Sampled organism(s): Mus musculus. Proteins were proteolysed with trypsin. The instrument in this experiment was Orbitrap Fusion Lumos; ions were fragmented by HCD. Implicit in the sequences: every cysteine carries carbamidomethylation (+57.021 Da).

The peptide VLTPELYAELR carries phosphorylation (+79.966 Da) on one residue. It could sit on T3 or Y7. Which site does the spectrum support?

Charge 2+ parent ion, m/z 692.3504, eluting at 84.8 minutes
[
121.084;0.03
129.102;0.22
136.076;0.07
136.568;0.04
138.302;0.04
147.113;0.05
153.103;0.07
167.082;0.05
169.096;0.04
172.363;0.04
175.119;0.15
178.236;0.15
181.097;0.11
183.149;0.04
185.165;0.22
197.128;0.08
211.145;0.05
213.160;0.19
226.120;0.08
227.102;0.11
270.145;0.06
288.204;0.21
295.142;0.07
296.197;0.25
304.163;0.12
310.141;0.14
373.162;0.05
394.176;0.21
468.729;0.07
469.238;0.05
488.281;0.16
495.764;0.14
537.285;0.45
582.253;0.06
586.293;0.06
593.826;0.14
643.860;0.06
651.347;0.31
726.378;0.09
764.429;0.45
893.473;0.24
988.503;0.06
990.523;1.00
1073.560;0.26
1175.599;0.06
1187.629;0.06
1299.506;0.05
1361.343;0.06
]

The location is T3: VLT[Phospho]PELYAELR. The ion evidence from y5 at 651.347, y6 at 764.429 and y8 at 990.523 matches a modified T3 and not a modification on Y7.

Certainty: 99%
What each peak is: [(136.076, "imm Y"), (175.119, "y1"), (185.165, "a2"), (213.160, "b2"), (227.102, "PE internal"), (288.204, "y2"), (296.197, "b3-H3PO4"), (394.176, "b3"), (488.281, "y4"), (495.764, "y8 2+"), (537.285, "y9-H3PO4 2+"), (593.826, "y10-H3PO4 2+"), (651.347, "y5"), (764.429, "y6"), (893.473, "y7"), (990.523, "y8"), (1073.560, "y9-H3PO4")]